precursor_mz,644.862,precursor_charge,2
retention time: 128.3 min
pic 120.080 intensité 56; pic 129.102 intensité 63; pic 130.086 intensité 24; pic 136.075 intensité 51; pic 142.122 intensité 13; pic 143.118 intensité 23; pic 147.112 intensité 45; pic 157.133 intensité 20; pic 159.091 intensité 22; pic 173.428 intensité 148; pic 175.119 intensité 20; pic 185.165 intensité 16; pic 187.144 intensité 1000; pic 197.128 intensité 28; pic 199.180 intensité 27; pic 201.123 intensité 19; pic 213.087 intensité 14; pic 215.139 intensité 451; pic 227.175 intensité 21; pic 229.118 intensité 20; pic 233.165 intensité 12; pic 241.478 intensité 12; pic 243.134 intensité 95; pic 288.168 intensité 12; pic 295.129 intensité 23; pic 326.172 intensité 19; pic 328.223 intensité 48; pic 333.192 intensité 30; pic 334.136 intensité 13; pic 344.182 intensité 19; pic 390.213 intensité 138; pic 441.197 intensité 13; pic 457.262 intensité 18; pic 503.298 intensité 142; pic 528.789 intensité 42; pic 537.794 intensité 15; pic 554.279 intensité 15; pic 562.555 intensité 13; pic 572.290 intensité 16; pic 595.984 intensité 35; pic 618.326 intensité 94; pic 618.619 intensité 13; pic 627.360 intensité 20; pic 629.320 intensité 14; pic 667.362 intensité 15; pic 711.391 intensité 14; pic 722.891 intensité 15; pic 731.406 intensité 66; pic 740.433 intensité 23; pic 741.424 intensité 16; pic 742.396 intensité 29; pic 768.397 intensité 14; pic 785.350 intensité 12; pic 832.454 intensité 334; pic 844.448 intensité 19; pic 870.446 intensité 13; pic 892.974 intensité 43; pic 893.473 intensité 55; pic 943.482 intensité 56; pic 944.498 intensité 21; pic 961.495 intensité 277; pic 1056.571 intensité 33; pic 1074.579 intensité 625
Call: TILETLDIGWK
ID confidence: almost certain
Not ruled out: none in contention
Formula: C60H97N13O18; Theoretical neutral mass: 1287.7075 Da; Matched intensity: 81%; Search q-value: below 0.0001; Neutral mass: 1287.709 Da; Order not shown by the fragments: T1-I2
Interpreted peaks: 129.102 y_1-H2O; 130.086 y_1-NH3; 147.112 y_1; 159.091 imm. W; 187.144 a_2; 197.128 b_2-H2O; 199.180 IL-CO internal; 201.123 LD-CO internal; 215.139 b_2; 227.175 IL internal; 229.118 LD internal; 243.134 LE internal; 326.172 LET-H2O internal; 328.223 b_3; 333.192 y_2; 344.182 LET internal; 390.213 y_3; 457.262 b_4; 503.298 y_4; 528.789 y_9-H2O(2+); 537.794 y_9(2+); 618.326 y_5; 731.406 y_6; 832.454 y_7; 943.482 y_8-H2O; 961.495 y_8; 1056.571 y_9-H2O; 1074.579 y_9

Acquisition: Sample conditions: material: cell lysate; treatment: vehicle (DMSO); time: 4 h. The digest was prepared with trypsin. Instrument | Orbitrap Fusion.